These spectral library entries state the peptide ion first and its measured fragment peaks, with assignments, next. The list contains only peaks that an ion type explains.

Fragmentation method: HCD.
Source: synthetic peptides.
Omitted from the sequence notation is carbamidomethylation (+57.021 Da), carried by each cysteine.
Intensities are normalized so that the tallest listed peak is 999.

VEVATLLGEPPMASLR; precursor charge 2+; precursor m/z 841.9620
[
Mz 229.118 Int 56 <b2>
Mz 328.185 Int 69 <b3>
Mz 595.341 Int 191 <b6-H2O>
Mz 613.356 Int 260 <b6>
Mz 708.419 Int 132 <b7-H2O>
Mz 726.441 Int 210 <b7>
Mz 765.456 Int 85 <b8-H2O>
Mz 771.417 Int 985 <y7>
Mz 783.470 Int 49 <b8>
Mz 832.954 Int 164 <precursor-H2O²⁺>
Mz 833.436 Int 156 <precursor-NH3²⁺>
Mz 894.488 Int 130 <b9-H2O>
Mz 900.465 Int 213 <y8>
Mz 912.503 Int 185 <b9>
Mz 957.481 Int 999 <y9>
Mz 1070.561 Int 466 <y10>
Mz 1183.648 Int 119 <y11>
Mz 1284.691 Int 88 <y12>
]
Estimated probability: 99%